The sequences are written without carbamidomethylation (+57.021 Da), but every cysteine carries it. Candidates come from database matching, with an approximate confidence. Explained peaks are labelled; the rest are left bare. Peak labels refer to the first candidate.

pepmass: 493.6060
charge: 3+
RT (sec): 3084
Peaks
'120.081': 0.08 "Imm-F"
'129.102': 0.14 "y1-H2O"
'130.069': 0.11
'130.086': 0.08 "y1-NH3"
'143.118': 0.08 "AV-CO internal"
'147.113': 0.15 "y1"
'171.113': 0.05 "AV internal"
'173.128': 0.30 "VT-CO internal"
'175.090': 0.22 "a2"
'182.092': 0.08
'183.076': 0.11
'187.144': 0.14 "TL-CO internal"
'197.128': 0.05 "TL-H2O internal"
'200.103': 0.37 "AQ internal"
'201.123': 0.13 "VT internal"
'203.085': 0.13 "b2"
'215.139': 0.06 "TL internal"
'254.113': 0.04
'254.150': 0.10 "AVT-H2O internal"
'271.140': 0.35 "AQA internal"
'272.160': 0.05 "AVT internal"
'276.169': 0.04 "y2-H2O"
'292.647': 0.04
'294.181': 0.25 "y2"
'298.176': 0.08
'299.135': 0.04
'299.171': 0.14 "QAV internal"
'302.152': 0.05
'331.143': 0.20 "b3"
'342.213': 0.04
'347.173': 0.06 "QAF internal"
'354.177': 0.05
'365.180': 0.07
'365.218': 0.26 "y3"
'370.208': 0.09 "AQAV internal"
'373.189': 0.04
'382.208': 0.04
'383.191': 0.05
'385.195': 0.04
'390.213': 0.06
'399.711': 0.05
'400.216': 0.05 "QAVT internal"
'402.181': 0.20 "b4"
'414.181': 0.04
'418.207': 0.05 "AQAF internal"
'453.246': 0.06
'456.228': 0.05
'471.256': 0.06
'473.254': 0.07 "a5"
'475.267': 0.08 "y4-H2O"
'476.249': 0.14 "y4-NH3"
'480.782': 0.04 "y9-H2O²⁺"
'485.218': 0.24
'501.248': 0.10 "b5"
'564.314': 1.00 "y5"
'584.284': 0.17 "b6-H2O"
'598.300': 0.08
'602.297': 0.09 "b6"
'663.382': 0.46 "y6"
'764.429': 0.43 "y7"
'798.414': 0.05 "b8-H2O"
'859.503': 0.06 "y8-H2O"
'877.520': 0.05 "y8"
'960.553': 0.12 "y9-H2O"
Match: MAQAVTLTVAQAFK, very high
Mods: none
Calculated mass: 1477.7963 Da
Explained intensity: 81%
Backbone bonds with an ion: 11 of 13
Protein match: Low density lipoprotein receptor adapter protein 1 (LDLRAP1, Q5SW96)
Location: 153-166
Measured neutral mass: 1477.796 Da

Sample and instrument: Sample organism: Homo sapiens. Digestion was done with trypsin. Note that fragmentation was by HCD.